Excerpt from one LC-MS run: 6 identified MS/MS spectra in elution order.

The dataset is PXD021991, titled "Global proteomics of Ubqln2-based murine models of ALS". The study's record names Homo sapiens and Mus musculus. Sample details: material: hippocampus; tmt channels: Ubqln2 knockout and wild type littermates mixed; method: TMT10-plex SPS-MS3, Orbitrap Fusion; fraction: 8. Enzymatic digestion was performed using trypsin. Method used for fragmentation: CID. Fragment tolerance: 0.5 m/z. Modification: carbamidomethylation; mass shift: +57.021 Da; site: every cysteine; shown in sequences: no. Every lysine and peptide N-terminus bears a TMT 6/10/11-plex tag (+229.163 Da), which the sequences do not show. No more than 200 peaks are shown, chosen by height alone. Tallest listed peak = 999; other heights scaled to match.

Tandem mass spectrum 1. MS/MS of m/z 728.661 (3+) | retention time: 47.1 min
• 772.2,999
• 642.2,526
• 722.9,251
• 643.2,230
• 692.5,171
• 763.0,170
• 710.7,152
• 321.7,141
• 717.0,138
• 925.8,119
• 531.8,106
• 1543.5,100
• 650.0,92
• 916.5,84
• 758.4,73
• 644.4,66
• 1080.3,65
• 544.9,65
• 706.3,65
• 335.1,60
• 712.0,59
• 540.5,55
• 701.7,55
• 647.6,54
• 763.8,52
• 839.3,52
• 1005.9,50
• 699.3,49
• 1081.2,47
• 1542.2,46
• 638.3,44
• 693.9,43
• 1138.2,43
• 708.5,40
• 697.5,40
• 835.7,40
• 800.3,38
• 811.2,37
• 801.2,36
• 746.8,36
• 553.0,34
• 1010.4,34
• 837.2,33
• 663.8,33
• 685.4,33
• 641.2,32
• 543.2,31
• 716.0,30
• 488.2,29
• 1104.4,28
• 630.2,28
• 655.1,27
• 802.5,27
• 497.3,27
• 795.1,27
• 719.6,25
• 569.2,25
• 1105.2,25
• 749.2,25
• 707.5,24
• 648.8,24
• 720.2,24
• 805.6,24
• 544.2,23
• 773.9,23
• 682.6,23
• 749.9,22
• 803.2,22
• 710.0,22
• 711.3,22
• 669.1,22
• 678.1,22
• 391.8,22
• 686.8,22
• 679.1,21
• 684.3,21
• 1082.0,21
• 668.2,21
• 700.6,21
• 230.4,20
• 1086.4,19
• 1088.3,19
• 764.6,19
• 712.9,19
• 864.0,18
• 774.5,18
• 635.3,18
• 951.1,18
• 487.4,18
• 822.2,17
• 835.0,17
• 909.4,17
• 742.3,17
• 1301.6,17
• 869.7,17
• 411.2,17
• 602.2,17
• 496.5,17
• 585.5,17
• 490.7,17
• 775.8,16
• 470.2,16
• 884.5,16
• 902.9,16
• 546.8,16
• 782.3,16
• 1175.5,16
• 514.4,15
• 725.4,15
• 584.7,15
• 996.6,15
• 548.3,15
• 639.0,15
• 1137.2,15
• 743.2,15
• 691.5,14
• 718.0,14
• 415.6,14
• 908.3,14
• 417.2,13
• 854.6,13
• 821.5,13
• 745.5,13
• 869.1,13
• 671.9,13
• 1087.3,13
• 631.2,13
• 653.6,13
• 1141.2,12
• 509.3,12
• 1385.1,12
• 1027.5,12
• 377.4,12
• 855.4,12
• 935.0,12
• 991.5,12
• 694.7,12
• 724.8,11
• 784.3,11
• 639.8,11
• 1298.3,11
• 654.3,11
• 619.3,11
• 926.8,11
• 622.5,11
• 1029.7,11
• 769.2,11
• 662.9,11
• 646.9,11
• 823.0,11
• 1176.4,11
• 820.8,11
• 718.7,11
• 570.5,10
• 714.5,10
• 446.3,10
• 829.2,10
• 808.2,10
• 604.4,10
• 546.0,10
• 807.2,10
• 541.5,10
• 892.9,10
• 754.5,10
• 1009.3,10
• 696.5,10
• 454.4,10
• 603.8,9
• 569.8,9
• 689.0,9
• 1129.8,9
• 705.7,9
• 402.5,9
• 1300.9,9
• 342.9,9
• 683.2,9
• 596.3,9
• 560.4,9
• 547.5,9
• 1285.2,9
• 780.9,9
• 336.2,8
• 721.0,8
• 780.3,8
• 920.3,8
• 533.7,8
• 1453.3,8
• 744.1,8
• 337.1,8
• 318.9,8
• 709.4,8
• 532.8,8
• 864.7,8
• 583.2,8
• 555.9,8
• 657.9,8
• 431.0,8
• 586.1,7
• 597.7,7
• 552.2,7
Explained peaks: 335.1 -> y2+ +CR, 642.2 -> y5+ +PPI, 321.7 -> y5++, 800.3 -> y7+ +GT, 1104.4 -> y10+ +GCS, 488.2 -> b3+ +GNS, 706.3 -> b5+ +SM, 1080.3 -> b9+, 569.2 -> b10++ +G, 692.5 -> b12++ +CS, 772.2 -> b14++ +GT, 925.8 -> b17++ +PPI, 531.8 -> b9-H2O++, 763.0 -> b14-H2O++, 916.5 -> b17-H2O++, 722.9 -> p-H2O+++, 643.2 -> y5+ iso1, 707.5 -> b5+ iso1, 1081.2 -> b9+ iso1
Proposed peptides:
  GNSSMDSTAGCSGTPPICR (prob. 99%)
Organism: Mus musculus

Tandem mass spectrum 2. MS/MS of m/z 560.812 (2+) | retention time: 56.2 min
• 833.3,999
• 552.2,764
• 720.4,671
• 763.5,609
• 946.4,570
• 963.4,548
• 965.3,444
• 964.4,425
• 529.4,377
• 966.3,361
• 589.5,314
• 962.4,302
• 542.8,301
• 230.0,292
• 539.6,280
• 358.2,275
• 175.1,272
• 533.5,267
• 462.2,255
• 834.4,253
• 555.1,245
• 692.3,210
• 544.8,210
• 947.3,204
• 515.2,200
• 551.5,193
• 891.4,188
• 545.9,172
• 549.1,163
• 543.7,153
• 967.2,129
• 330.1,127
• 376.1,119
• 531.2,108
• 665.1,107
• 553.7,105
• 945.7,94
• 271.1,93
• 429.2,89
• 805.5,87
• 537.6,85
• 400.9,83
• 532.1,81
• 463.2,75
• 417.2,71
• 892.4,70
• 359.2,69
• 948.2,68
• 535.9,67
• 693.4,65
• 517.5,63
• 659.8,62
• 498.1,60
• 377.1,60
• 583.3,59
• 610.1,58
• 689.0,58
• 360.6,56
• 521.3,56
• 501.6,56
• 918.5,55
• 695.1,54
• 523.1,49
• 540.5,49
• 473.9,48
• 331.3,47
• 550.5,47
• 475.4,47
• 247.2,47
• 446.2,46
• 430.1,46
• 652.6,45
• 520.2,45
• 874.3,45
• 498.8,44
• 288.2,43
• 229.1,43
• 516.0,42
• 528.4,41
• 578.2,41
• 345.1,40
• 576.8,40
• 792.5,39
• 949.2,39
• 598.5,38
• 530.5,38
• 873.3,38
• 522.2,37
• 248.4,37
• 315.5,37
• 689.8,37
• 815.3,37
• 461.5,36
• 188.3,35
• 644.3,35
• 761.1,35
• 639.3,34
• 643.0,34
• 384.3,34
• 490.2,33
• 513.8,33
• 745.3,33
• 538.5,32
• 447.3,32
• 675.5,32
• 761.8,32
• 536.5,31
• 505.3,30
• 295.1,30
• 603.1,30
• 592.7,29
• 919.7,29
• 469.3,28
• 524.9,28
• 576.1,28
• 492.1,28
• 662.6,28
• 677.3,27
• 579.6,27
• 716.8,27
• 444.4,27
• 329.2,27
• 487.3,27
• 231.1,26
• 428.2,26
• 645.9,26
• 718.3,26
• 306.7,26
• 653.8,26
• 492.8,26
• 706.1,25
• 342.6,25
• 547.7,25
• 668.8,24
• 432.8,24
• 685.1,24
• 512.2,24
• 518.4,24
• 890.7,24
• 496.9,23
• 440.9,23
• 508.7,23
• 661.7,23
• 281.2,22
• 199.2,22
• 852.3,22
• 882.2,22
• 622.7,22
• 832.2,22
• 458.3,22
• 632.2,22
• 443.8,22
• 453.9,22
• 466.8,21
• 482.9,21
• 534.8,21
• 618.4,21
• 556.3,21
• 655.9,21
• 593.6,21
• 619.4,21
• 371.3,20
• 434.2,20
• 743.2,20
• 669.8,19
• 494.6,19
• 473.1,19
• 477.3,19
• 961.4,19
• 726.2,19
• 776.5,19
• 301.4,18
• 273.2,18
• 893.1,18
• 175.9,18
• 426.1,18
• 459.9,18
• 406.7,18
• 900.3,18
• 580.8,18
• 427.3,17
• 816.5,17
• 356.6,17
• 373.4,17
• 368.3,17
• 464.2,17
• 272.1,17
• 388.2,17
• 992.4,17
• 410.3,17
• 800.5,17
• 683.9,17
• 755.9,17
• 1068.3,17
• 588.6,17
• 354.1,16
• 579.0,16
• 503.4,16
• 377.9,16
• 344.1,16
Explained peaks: 175.1 -> y1+ +R, 288.2 -> y2+ +I, 692.3 -> y5+ +CML, 763.5 -> y6+ +A, 358.2 -> b1+ +Q, 429.2 -> b2+ +A, 589.5 -> b3+ +C, 720.4 -> b4+ +M, 833.3 -> b5+ +L, 946.4 -> b6+ +I, 271.1 -> y2-NH3+, 515.2 -> y4-NH3+, 330.1 -> a1+, 359.2 -> b1+ iso1, 516.0 -> y4-NH3+ iso1, 693.4 -> y5+ iso1, 834.4 -> b5+ iso1, 947.3 -> b6+ iso1
Proposed peptides:
  QACMLIR (prob. 98%)

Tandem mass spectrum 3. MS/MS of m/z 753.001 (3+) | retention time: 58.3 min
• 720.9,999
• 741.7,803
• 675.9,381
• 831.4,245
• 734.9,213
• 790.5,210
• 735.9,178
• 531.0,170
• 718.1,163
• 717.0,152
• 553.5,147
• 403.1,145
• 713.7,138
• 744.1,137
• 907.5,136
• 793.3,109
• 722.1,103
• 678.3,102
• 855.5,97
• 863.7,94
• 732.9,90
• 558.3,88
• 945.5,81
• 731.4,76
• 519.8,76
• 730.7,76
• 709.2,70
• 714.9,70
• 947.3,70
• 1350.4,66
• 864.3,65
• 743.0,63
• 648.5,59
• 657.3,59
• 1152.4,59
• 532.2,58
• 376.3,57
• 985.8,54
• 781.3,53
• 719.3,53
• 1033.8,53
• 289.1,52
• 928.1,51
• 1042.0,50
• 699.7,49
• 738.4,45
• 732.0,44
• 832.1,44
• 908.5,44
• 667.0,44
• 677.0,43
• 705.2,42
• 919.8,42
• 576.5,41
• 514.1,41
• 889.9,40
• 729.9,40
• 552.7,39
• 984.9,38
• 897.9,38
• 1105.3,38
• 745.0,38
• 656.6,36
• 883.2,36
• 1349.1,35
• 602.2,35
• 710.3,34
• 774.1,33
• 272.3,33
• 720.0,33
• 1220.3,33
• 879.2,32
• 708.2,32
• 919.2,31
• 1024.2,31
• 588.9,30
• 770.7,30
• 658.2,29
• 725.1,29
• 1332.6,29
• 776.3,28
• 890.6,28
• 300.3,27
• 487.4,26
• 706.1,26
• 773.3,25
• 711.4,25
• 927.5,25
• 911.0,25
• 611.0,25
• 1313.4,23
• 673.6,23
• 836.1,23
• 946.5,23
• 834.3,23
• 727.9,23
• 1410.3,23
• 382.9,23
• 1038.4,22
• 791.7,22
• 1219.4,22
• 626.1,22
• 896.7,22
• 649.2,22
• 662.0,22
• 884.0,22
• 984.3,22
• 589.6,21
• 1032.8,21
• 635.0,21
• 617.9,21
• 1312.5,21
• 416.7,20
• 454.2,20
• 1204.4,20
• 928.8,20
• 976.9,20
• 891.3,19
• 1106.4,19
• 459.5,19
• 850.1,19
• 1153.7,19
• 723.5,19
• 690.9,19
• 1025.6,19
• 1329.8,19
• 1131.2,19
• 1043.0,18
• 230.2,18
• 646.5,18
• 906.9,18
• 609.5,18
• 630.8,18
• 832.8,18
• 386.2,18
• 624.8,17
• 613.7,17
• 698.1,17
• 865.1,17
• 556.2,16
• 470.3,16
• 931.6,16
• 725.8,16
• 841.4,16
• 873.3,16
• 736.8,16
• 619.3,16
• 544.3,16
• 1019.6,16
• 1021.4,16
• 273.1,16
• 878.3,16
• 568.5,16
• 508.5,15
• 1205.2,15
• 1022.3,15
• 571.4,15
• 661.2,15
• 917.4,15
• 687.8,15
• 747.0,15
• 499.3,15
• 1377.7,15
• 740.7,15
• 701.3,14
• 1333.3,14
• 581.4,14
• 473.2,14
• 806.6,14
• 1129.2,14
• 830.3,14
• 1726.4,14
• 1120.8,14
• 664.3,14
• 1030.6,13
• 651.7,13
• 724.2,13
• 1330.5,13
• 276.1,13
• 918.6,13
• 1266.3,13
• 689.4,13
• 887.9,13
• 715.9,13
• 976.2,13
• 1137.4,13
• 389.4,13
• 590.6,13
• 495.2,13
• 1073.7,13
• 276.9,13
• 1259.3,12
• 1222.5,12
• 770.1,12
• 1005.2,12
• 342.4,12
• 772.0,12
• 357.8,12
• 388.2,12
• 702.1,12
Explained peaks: 289.1 -> y2+ +NR, 403.1 -> y3+ +N, 531.0 -> y4+ +Q, 678.3 -> y5+ +F, 793.3 -> y6+ +D, 907.5 -> y7+ +N, 1038.4 -> y8+ +M, 1152.4 -> y9+ +N, 1312.5 -> y10+ +C, 713.7 -> y11++ +N, 718.1 -> b6+, 831.4 -> b7+ +I, 945.5 -> b8+ +N, 553.5 -> b9++ +C, 1219.4 -> b10+ +N, 1350.4 -> b11+ +M, 675.9 -> b11++, 732.9 -> b12++ +N, 790.5 -> b13++ +D, 863.7 -> b14++ +F, 927.5 -> b8-H2O+, 532.2 -> y4+ iso1, 908.5 -> y7+ iso1, 946.5 -> b8+ iso1
Proposed peptides:
  GAGSSEINCNMNDFQNNR (prob. 99%)
Organism: Mus musculus

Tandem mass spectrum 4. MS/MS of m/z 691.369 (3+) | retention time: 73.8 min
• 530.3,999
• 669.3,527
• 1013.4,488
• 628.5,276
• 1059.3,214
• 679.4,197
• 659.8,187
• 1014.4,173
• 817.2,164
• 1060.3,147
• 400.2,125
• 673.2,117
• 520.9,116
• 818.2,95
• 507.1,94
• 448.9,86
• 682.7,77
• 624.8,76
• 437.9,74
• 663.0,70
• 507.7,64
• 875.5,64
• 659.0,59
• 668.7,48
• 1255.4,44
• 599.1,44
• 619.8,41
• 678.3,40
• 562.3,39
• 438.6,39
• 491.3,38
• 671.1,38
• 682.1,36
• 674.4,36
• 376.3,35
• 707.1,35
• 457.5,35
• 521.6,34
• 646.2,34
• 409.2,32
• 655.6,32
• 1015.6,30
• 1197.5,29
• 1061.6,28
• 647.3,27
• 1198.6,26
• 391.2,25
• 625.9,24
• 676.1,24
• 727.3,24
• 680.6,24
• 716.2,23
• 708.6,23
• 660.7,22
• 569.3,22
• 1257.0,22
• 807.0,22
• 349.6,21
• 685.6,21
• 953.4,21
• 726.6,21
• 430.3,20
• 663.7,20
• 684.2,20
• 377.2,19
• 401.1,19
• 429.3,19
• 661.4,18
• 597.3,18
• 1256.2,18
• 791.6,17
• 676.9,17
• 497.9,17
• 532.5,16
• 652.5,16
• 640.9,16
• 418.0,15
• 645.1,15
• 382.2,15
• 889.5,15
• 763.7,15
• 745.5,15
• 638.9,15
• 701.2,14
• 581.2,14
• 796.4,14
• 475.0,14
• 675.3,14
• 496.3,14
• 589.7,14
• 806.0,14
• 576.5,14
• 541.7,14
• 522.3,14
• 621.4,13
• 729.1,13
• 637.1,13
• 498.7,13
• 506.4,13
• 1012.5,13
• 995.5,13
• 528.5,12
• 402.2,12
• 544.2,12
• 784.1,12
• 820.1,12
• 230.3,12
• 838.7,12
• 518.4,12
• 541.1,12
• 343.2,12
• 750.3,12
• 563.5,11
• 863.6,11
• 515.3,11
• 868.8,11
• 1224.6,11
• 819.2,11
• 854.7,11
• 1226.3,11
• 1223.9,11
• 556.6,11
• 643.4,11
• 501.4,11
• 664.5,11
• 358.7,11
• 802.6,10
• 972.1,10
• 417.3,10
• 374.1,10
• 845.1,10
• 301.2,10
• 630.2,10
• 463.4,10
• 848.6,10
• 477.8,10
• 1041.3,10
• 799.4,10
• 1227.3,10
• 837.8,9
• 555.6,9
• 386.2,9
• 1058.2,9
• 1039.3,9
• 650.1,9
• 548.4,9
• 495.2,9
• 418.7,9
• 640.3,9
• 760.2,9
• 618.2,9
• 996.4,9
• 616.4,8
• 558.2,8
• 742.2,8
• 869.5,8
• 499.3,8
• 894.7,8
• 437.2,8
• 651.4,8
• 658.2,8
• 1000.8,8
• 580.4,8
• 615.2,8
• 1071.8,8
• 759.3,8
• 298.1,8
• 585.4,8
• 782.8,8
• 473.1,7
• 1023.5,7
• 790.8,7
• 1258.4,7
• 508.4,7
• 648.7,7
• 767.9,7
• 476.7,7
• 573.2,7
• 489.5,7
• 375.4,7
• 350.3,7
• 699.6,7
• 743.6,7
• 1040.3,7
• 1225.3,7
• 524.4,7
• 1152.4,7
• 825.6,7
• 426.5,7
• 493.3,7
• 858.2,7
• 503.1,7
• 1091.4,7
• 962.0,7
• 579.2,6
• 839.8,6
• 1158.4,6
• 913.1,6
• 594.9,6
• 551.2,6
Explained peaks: 376.3 -> y1+ +K, 707.1 -> y4+ +SED, 1059.3 -> y8+, 530.3 -> y8++, 1255.4 -> y10+ +PV, 628.5 -> y10++, 679.4 -> y11++ +T, 716.2 -> b5+, 817.2 -> b6+ +T, 1013.4 -> b8+ +PV, 507.1 -> b8++, 1197.5 -> b10+ +PS, 818.2 -> b6+ iso1, 1014.4 -> b8+ iso1, 1060.3 -> y8+ iso1, 1198.6 -> b10+ iso1, 1256.2 -> y10+ iso1
Proposed peptides:
  DGVNTTPVPSPASEDK (prob. 99%)
Organism: Mus musculus

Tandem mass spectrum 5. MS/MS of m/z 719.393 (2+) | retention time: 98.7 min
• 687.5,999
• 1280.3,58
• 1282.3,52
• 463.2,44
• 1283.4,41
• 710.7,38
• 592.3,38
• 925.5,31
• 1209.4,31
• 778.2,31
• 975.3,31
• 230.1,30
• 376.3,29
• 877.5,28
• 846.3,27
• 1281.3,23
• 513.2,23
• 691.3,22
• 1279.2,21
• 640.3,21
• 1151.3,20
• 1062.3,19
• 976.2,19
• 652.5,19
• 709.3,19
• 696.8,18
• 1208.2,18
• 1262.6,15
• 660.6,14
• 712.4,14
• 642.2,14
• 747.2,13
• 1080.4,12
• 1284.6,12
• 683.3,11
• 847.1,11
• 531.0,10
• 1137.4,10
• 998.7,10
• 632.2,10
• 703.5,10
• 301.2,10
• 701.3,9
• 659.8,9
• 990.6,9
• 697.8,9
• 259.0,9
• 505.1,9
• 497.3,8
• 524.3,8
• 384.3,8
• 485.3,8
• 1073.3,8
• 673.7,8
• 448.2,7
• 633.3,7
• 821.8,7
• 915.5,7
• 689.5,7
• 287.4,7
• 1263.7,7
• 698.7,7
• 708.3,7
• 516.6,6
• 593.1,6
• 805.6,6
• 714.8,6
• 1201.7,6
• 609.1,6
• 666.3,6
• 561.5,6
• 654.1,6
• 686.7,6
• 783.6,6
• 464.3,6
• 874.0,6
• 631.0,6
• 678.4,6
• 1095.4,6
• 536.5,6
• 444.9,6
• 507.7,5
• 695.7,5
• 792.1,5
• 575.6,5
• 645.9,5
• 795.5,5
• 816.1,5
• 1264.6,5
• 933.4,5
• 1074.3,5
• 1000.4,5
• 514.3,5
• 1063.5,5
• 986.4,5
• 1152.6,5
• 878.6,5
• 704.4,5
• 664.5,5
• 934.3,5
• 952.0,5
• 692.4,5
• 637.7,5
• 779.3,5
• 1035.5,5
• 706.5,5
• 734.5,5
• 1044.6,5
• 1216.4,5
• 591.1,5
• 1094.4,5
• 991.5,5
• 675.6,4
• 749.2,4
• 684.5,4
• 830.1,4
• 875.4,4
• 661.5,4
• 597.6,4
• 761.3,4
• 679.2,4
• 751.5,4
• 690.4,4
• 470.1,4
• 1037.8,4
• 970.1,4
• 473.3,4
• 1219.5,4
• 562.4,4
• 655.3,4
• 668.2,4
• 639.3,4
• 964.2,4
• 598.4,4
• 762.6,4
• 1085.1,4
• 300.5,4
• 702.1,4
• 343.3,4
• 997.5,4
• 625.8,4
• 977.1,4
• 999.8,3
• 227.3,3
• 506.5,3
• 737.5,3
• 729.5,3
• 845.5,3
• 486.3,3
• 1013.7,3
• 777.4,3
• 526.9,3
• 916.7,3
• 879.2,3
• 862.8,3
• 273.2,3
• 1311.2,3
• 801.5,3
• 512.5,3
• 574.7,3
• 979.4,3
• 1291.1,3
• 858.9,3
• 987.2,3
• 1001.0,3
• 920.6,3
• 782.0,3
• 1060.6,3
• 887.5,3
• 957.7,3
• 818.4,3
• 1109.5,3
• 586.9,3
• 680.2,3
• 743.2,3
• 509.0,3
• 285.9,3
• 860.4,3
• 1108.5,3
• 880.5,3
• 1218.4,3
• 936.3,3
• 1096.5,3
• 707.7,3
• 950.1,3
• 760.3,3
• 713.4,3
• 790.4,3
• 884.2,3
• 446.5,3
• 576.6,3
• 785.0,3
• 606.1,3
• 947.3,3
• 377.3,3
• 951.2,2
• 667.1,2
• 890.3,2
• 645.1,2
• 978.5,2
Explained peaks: 376.3 -> y1+ +K, 463.2 -> y2+ +S, 592.3 -> y3+ +E, 778.2 -> y4+ +W, 925.5 -> y5+ +F, 1151.3 -> y7+ +PE, 513.2 -> b3+ +GPE, 846.3 -> b5+ +FW, 975.3 -> b6+ +E, 377.3 -> y1+ iso1, 464.3 -> y2+ iso1, 514.3 -> b3+ iso1, 593.1 -> y3+ iso1, 779.3 -> y4+ iso1, 976.2 -> b6+ iso1
Proposed peptides:
  GPEFWESK (prob. 90%)
Organism: Mus musculus

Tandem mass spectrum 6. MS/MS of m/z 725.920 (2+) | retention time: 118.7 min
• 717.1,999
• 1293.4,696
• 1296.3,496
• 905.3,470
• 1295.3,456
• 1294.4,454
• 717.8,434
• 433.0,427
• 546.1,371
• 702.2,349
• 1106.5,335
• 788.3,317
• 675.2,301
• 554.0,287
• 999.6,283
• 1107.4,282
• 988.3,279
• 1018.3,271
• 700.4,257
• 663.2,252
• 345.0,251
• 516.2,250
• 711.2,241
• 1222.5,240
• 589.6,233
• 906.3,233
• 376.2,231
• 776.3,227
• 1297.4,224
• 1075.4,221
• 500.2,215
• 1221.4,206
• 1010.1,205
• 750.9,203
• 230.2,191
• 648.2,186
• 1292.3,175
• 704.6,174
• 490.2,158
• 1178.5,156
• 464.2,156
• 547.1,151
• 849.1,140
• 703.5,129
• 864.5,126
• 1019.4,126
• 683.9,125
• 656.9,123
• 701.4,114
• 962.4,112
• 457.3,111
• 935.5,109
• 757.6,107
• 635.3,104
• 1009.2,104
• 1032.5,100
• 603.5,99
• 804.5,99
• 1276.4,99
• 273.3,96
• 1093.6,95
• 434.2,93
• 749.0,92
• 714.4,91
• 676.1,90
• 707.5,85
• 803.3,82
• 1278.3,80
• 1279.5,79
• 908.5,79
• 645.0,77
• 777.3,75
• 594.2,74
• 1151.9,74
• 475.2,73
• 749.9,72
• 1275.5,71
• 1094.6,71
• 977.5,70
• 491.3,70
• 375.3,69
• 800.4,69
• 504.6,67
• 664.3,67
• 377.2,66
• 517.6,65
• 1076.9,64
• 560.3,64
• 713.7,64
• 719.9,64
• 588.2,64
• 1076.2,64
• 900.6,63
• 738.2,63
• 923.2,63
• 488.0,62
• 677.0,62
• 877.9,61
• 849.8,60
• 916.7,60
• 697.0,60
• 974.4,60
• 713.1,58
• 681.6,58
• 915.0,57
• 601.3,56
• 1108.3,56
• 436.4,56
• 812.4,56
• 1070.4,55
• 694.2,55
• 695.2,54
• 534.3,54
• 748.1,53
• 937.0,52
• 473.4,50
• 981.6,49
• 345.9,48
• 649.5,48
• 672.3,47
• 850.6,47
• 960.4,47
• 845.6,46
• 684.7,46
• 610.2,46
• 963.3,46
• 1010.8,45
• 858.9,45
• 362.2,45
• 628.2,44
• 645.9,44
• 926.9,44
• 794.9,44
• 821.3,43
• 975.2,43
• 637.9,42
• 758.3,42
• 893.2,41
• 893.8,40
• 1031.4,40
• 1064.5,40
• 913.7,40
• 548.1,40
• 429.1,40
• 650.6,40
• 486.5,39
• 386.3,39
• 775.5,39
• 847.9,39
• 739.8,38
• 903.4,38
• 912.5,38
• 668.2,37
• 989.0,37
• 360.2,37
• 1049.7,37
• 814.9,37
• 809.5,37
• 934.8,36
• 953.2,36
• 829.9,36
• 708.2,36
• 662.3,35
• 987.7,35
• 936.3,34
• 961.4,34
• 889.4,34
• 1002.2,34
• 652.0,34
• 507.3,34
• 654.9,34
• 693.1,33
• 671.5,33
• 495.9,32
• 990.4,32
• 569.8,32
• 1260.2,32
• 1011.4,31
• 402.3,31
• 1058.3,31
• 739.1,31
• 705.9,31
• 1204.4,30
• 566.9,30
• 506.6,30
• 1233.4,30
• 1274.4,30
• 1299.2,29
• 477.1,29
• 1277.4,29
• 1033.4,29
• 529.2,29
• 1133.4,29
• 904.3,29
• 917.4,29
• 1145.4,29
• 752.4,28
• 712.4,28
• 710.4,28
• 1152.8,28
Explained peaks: 376.2 -> y1+ +K, 433.0 -> y2+ +G, 546.1 -> y3+ +L, 675.2 -> y4+ +E, 788.3 -> y5+ +L, 935.5 -> y6+ +F, 1106.5 -> y8+ +GN, 345.0 -> b1+ +D, 516.2 -> b3+ +GN, 663.2 -> b4+ +F, 776.3 -> b5+ +L, 905.3 -> b6+ +E, 1018.3 -> b7+ +L, 1075.4 -> b8+ +G, 917.4 -> y6-H2O+, 1031.4 -> y7-H2O+, 1058.3 -> b8-NH3+, 717.1 -> p-H2O++, 717.8 -> p-NH3++, 377.2 -> y1+ iso1, 434.2 -> y2+ iso1, 547.1 -> y3+ iso1, 664.3 -> b4+ iso1, 676.1 -> y4+ iso1, 777.3 -> b5+ iso1, 906.3 -> b6+ iso1, 936.3 -> y6+ iso1, 1019.4 -> b7+ iso1, 1107.4 -> y8+ iso1
Proposed peptides:
  DGNFLELGK (prob. 99%)